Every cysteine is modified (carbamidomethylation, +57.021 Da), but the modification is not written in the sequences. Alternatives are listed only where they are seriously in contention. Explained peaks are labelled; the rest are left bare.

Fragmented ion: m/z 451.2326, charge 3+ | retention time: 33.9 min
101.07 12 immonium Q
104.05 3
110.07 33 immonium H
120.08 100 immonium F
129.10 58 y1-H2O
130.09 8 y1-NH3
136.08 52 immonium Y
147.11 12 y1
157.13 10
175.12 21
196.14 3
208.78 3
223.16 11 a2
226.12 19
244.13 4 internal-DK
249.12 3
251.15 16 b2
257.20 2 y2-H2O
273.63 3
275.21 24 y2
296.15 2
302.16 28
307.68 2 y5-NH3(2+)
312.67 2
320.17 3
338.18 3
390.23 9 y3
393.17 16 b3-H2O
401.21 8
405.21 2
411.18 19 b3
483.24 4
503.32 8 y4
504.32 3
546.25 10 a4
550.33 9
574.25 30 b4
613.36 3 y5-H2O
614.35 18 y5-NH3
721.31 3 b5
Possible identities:
#1 HICYFQIDKK	0.99
Formula: C62H94N16O16S | Precursor mass error: +0.4 ppm | Share of listed intensity explained: 78% | Cleavages seen: 8 of 9 | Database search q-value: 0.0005 | Protein's organism: Homo sapiens | Measured neutral mass: 1350.676 Da | Residues whose order the peaks leave open: H1-I2

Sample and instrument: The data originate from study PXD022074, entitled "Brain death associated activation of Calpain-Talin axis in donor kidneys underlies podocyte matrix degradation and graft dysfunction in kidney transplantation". The sample under study is from Homo sapiens. Sample details: run type: fraction series; material: kidney cortex biopsy, pooled; fraction: gel slice 06. The protease used was trypsin. Acquired on Q Exactive HF.